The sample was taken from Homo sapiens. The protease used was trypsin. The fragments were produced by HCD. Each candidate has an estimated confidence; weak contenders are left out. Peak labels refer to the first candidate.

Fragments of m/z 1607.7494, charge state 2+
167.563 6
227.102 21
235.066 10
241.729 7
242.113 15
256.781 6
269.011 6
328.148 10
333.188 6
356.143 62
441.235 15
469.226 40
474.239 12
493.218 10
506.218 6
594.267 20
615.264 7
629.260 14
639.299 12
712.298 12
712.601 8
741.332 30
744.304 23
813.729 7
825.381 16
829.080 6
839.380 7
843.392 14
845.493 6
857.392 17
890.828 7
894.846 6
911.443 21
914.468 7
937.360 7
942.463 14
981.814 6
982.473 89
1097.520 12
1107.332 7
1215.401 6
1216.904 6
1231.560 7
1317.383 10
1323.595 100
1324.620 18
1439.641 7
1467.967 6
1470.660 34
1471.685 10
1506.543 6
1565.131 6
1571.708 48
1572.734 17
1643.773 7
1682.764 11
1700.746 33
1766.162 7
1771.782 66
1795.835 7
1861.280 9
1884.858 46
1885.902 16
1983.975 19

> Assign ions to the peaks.
y12 at 1323.60, y9 at 982.47, y16 at 1771.78, int EPE at 356.14, y14 at 1571.71, y17 at 1884.86, int PEEI at 469.23, y13 at 1470.66, y15 at 1700.75, y6 at 741.33, b7 at 744.30, int EP at 227.10, y8 at 911.44, y5 at 594.27, y18 at 1983.98, b8 at 857.39, b3-H2O at 242.11, int PEEIC[Carbamidomethyl] at 629.26, y10 at 1097.52, int C[Carbamidomethyl]TLV at 474.24, y15-H2O at 1682.76, y4 at 493.22, b8-H2O at 839.38, b11 at 1231.56, b6 at 615.26, b15 at 1643.77, y3 at 333.19

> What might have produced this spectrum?
STAEPEEIC[Carbamidomethyl]TLVIAETFPEDAGIFTC[Carbamidomethyl]SAR, probability 99%